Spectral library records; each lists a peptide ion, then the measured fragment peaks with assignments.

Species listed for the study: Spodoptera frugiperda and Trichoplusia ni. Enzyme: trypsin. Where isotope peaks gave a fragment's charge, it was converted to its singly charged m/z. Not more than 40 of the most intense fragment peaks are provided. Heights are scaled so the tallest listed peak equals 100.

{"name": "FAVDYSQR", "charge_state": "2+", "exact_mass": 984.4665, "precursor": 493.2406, "ms2": [[1260.618, 6], [983.521, 16], [966.502, 8], [838.405, 12, "y7"], [767.367, 23, "y6"], [745.420, 12], [742.384, 32], [668.299, 26, "y5"], [645.331, 22], [560.305, 4], [553.273, 36, "y4"], [545.304, 6], [428.262, 42], [417.247, 3], [390.210, 6, "y3"], [373.182, 4, "y3-17"], [288.203, 15], [286.150, 4, "y2-17"], [275.171, 6], [239.114, 9], [233.165, 5], [226.119, 5], [219.113, 28, "b2"], [215.139, 3], [211.119, 10], [204.135, 4], [201.123, 4], [191.118, 41, "a2"], [187.144, 16], [185.128, 6], [175.119, 33, "y1"], [158.092, 7, "y1-17"], [157.134, 8], [147.113, 5], [143.118, 6], [136.076, 10, "immonium Y"], [129.102, 17], [128.082, 8], [120.081, 100, "immonium F"], [110.072, 8]]}
Match confidence: firm, 99%

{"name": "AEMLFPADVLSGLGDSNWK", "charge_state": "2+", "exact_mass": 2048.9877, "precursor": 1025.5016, "ms2": [[1458.721, 93, "y14"], [1441.700, 9, "y14-17"], [1361.678, 8, "y13"], [1175.604, 13, "y11"], [1076.538, 27, "y10"], [963.452, 40, "y9"], [925.461, 9, "y17(2+)"], [876.422, 28, "y8"], [819.398, 7, "y7"], [706.314, 25, "y6"], [649.302, 6], [564.286, 7], [547.259, 7], [534.267, 23, "y4"], [496.278, 9, "int(PADVL)"], [479.196, 8], [445.211, 19, "b4"], [434.174, 14], [417.216, 16, "a4"], [392.201, 6, "int(MLF)"], [383.193, 22, "int(PADV)"], [355.198, 10], [348.155, 21], [333.192, 8, "y2"], [332.127, 100, "b3"], [303.132, 15], [287.106, 13], [284.125, 28, "int(PAD)"], [277.085, 6], [261.159, 7, "int(LF)"], [261.090, 6, "int(EM)"], [245.131, 16, "int(ML)"], [219.113, 10], [217.137, 16, "int(ML-28)"], [201.087, 73, "b2"], [173.092, 7, "a2"], [169.097, 7, "int(PA)"], [159.092, 6, "immonium W"], [147.113, 6, "y1"], [120.081, 17, "immonium F"]]}
Match confidence: firm, 99%